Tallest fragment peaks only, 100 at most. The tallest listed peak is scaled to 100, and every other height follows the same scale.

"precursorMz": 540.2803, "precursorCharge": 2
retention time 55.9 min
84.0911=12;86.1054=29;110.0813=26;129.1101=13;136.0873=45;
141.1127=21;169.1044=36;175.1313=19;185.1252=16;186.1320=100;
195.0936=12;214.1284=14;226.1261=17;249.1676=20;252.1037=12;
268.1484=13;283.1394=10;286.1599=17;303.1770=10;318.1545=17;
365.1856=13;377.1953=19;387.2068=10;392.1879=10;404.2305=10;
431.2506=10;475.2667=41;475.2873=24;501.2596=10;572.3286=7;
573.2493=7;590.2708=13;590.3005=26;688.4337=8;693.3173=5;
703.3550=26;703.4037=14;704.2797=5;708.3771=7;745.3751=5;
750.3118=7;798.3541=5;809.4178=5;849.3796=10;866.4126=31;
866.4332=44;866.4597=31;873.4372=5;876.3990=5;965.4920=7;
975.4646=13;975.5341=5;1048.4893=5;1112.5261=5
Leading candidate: NVYLNATER
Confidence: secure, 99%
Mods: none
Calculated monoisotopic mass: 1078.5407 Da
Precursor error: +4.9 ppm
Explained intensity: 20%
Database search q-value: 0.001
From protein: Pantothenate synthetase (panC, A0AAW9KR35)
Residues: 188-196
Taxon: Helicobacter pylori
Residues the ladder does not order: N5-R9
Assigned peaks: y5 590.3005, y6 703.3550, y7 866.4332, y8 965.4920, b3 377.1953, y2-H2O 286.1599, y3-H2O 387.2068, y5-NH3 573.2493, y7-NH3 849.3796, R immonium 129.1101

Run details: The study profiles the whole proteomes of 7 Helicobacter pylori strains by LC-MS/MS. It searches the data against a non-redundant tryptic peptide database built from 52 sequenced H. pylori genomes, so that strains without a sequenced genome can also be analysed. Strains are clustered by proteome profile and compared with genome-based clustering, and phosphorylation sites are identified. Sample conditions: organism: Helicobacter pylori. Protease used: trypsin.